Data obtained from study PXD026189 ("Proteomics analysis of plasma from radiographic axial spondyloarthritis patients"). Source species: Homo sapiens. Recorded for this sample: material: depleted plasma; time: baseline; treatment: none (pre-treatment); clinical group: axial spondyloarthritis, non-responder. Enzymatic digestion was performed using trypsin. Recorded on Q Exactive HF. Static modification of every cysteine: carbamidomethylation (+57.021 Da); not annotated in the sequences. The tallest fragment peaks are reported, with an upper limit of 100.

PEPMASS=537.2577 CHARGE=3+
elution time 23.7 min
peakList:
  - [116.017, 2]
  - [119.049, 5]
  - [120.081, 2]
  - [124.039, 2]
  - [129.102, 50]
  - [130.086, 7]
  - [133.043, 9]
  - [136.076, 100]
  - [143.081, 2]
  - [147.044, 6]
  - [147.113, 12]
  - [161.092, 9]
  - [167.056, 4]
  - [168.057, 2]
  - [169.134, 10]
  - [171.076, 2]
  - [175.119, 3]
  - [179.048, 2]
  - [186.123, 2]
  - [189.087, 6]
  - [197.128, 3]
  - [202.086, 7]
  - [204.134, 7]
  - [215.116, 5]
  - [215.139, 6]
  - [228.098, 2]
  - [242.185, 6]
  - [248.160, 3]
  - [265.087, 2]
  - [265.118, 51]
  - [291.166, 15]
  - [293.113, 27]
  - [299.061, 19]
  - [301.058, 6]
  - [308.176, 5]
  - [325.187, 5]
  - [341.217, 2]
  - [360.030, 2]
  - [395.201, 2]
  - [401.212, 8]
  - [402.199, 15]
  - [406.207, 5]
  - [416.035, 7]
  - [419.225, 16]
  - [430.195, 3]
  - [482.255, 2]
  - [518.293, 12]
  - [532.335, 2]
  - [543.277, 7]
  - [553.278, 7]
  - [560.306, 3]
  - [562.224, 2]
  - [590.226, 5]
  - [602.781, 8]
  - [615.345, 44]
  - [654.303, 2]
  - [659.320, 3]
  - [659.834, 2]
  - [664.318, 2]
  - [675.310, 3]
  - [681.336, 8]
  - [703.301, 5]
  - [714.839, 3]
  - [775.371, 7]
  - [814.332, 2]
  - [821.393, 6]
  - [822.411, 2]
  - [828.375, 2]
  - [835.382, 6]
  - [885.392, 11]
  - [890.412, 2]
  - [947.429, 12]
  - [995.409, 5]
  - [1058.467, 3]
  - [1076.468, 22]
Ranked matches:
1. YEIKEGDCPVQSGK, probability 99%
Theoretical neutral mass: 1608.7454 Da; Backbone bonds with an ion: 12 of 13; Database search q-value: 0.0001; Source protein: Kininogen-1 (KNG1, P01042); Position in protein: 76-89; Precursor neutral mass: 1608.751 Da; Residues the ladder does not order: Y1-E2
Assignments: 129.102 -> y_1-H2O+; 130.086 -> y_1-NH3+; 133.043 -> C(cam) immonium; 136.076 -> Y immonium; 147.113 -> y_1+; 169.134 -> PV-CO internal; 186.123 -> y_2-H2O+; 197.128 -> PV internal; 204.134 -> y_2+; 242.185 -> IK internal; 265.118 -> a_2+; 291.166 -> y_3+; 293.113 -> b_2+; 308.176 -> y_6++; 325.187 -> PVQ internal; 401.212 -> y_4-H2O+; 402.199 -> y_4-NH3+; 419.225 -> y_4+; 430.195 -> KEGD internal; 518.293 -> y_5+; 602.781 -> y_11++; 615.345 -> y_6+; 659.320 -> y_12++; 714.839 -> y_13-H2O++; 775.371 -> y_7+; 835.382 -> b_7+; 890.412 -> y_8+; 947.429 -> y_9+; 995.409 -> b_8+; 1058.467 -> y_10-H2O+; 1076.468 -> y_10+
Apparently also in the isolation window: TSGM[Oxidation]QFCVK, 2+, precursor 537.24. Ions: 189.087 -> b_2+; 553.278 -> y_4+; 681.336 -> y_5+; 828.375 -> y_6+; 885.392 -> y_7+